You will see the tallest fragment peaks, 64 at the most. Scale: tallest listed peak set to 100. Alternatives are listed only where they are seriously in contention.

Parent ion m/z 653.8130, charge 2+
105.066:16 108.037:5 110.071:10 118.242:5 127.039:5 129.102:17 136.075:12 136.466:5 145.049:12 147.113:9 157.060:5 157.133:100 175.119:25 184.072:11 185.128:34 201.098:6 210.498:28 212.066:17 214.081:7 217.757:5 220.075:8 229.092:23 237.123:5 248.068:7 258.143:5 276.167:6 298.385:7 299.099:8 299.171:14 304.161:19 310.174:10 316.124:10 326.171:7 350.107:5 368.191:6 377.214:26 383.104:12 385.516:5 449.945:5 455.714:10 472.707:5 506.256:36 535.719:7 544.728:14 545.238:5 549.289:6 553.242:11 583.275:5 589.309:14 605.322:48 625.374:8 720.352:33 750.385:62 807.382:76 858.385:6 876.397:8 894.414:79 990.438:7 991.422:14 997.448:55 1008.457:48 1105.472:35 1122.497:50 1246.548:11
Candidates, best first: {"ALNNSSDVETTR": "99%"}
Calculated monoisotopic mass: 1305.6161 Da | Precursor mass error: -3.5 ppm | Explained intensity: 59% | Bonds covered: 10 of 11 | Observed mass: 1305.611 Da
Fragment matches:
* 175.119 = y1
* 276.167 = y2
* 377.214 = y3
* 506.256 = y4
* 605.322 = y5
* 720.352 = y6
* 807.382 = y7
* 894.414 = y8
* 1008.457 = y9
* 1122.497 = y10
* 185.128 = b2
* 299.171 = b3
* 876.397 = y8-H2O
* 990.438 = y9-H2O
* 991.422 = y9-NH3
* 1105.472 = y10-NH3
* 553.242 = y10-NH3++
* 157.133 = a2
* 201.098 = int NN-CO
* 229.092 = int NN
* 316.124 = int NNS

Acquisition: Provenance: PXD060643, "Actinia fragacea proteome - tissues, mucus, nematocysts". The sample originates from Actinia fragacea. Sample conditions: material: nematocysts; extract: SDT buffer protein extract, trypsin digest. Cleavage enzyme: trypsin. The measurements were made on Q Exactive HF.